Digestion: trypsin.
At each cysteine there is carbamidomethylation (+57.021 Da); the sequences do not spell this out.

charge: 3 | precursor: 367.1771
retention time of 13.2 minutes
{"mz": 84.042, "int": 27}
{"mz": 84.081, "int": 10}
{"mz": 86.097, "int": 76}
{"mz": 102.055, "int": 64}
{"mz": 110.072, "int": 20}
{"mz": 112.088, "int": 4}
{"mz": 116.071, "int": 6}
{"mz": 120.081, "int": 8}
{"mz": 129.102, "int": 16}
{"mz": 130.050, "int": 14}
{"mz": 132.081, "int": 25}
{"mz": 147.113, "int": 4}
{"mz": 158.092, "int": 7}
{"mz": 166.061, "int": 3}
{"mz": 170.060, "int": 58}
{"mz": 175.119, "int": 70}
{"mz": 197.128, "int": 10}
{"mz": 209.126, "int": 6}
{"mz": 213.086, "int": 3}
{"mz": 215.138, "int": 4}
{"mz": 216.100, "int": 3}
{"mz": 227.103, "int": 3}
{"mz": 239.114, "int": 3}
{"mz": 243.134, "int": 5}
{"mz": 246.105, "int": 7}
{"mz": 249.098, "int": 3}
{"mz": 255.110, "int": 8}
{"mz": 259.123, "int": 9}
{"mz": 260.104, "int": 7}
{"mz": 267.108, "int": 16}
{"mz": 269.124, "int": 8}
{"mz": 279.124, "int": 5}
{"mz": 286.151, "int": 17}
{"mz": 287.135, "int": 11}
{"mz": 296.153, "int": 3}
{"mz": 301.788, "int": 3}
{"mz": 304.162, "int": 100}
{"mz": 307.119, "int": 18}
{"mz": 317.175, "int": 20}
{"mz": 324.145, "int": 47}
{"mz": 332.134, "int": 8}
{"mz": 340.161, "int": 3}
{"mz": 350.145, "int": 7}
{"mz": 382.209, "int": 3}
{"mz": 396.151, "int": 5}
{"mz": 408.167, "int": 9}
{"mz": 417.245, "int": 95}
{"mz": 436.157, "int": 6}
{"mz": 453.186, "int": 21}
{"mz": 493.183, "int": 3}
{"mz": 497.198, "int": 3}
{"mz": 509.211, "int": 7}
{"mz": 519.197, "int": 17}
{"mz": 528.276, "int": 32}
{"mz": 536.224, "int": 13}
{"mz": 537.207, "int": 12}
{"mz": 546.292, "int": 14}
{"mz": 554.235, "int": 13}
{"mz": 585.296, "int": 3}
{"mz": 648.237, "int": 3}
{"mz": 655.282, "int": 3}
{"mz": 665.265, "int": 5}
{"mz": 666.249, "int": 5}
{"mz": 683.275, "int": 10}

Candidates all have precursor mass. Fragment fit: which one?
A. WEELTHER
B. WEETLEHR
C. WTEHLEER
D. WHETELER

Which one? D, WHETELER. Matches among the b and y ions: 2 for A, 1 for B, 4 for C and 9 for D.

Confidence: 99%
Peak identities: imm. L/I (86.097), imm. E (102.055), imm. H (110.072), imm. R-17 (112.088), y1-17 (158.092), y1 (175.119), y3^2+ (209.126), internal-EL-28 (215.138), internal-HE-28 (239.114), internal-EL (243.134), internal-HE-18 (249.098), internal-HE (267.108), y2-18 (286.151), y2-17 (287.135), a2 (296.153), y2 (304.162), b2 (324.145), y3 (417.245), b3 (453.186), internal-HETE (497.198), y4-18 (528.276), b4-18 (536.224), y4 (546.292), b4 (554.235), a5 (655.282), b5-18 (665.265), b5 (683.275)